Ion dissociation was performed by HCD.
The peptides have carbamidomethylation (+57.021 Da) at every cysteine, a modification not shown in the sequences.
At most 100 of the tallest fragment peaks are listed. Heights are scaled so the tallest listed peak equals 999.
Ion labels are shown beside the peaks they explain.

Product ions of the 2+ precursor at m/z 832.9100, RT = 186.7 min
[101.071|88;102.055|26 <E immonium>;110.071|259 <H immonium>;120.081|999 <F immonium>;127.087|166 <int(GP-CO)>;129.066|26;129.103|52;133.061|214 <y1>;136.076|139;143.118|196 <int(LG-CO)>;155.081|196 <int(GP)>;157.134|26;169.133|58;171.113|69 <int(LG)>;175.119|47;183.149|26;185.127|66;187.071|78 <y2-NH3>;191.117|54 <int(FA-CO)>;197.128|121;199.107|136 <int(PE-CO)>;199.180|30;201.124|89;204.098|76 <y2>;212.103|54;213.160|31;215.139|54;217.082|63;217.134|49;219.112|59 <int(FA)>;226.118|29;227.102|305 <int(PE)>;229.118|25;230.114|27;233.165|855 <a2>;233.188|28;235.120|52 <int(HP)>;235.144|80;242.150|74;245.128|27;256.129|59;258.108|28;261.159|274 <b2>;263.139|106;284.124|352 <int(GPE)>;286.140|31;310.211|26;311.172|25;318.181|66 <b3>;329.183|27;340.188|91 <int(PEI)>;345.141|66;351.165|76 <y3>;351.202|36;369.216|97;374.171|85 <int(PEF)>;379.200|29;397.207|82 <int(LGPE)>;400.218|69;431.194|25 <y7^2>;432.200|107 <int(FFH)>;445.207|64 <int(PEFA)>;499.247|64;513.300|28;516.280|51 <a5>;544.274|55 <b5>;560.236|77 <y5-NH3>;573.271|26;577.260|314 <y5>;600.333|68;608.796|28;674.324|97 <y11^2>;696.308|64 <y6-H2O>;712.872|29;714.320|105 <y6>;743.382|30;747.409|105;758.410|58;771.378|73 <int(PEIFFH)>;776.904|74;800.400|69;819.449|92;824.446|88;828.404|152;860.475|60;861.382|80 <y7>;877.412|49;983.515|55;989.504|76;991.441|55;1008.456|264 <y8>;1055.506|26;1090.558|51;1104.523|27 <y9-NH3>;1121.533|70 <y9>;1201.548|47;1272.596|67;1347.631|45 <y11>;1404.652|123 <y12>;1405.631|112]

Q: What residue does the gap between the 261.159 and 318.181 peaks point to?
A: The gap amounts to 57.022; the matching residue is glycine (G) at residue mass 57.021.

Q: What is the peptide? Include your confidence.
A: FLGPEIFFHPEFAN
ID confidence: near certain

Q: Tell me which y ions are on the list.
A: y1, y2, y3, y5, y6, y7, y8, y9, y11 and y12.

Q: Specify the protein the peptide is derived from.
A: Actin-related protein 3C (ACTR3C, Q9C0K3), residues 147 to 160; the same sequence is also encoded elsewhere (other genes: 2).